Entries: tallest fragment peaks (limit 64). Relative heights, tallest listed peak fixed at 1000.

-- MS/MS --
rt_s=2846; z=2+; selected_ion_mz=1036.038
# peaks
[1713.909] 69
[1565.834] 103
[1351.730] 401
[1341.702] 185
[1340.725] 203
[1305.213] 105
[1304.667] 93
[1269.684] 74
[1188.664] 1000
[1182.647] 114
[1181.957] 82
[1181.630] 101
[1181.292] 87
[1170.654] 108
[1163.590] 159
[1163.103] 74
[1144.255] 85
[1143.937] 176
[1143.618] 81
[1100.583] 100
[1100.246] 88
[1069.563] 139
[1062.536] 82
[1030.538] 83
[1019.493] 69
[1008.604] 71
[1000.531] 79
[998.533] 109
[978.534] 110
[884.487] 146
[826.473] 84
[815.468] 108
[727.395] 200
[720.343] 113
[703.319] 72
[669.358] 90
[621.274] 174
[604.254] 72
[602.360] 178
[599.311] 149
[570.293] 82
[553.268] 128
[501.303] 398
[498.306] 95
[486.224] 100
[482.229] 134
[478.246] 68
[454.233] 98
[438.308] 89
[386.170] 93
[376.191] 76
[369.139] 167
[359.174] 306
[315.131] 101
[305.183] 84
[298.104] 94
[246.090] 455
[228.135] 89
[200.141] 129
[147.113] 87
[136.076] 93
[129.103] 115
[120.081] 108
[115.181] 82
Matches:
- MNLFDVYPLYNVTPVSAK: 99%
Modified residues: none | Chemical formula: C97H147N21O27S | Matched intensity: 49% | Cleavages seen: 12 of 17 | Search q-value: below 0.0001 | Precursor neutral mass: 2070.061 Da | Order not fixed by the main ion series: M1-N2, P8-L9, N11-V12, P14-V15, S16-A17
Peak labels:
147.113: y1 +K
305.183: y3 +SA
501.303: y5 +PV
602.360: y6 +T
815.468: y8 +NV
978.534: y9 +Y
1188.664: y11 +PL
1351.730: y12 +Y
1565.834: y14 +DV
246.090: b2 +MN
359.174: b3 +L
621.274: b5 +FD
720.343: b6 +V
129.103: y1-H2O
200.141: y2-H2O
1170.654: y11-H2O
604.254: b5-NH3
703.319: b6-NH3
228.135: internal NL
376.191: internal LFD
120.081: imm F
136.076: imm Y

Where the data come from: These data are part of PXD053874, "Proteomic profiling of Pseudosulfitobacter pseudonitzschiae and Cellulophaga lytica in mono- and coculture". Species in the dataset: Cellulophaga lytica and Pseudosulfitobacter pseudonitzschiae. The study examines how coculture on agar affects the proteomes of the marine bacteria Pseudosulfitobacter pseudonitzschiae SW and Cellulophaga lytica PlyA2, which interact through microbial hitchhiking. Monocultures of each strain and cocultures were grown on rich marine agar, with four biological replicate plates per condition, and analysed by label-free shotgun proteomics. Conditions of this sample: material: cells from agar colonies; medium: RMAR agar (1.2% agar). Protease: trypsin. Acquired on Orbitrap Exploris 480 with HCD.